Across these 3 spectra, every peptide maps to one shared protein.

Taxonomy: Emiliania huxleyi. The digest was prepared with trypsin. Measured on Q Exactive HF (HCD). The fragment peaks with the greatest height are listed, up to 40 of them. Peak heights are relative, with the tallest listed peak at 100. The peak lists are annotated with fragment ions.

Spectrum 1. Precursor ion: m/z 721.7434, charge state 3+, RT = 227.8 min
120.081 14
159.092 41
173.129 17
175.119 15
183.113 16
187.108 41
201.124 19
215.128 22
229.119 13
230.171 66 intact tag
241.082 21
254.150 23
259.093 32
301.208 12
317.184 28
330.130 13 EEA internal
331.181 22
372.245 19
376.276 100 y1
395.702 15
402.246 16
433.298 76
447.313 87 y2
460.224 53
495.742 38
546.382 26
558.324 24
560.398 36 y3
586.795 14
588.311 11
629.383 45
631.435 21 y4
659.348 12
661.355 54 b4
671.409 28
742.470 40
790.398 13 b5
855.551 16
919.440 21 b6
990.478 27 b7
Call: (tmt)-QM(ox)GVEEALSAAVTALAK(tmt), 99%

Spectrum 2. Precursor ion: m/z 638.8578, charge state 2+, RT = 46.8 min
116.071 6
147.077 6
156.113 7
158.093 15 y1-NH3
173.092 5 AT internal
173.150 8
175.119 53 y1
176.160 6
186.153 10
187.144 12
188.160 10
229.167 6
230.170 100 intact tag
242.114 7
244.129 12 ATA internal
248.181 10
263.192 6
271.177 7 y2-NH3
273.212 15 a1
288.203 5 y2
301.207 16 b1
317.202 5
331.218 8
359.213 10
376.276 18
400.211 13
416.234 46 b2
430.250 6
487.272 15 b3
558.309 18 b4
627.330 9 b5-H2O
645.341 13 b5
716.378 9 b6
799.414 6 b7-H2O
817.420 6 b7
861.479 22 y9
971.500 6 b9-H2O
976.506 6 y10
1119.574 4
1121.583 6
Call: (tmt)-ADAASATATLR, 99%

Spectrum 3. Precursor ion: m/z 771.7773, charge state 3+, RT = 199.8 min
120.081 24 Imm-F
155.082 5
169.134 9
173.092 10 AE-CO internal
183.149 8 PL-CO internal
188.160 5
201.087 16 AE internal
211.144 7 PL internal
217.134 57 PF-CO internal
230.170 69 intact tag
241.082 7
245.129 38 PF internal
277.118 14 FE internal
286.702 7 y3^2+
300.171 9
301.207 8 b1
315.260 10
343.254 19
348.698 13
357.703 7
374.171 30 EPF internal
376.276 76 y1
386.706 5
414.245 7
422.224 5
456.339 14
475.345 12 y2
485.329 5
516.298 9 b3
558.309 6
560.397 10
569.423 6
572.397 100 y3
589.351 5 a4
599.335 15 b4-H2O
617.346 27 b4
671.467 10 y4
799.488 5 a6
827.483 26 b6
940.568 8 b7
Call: (tmt)-ATNTPLIAEEPFEVPVK(tmt), 99%

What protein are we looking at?
glycine--tRNA ligase (EMIHUDRAFT_454835, R1DQ22).

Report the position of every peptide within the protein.
ATNTPLIAEEPFEVPVK (372-388), ADAASATATLR (574-584), QMGVEEALSAAVTALAK (635-651).

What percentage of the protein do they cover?
45 of its 668 residues (7%).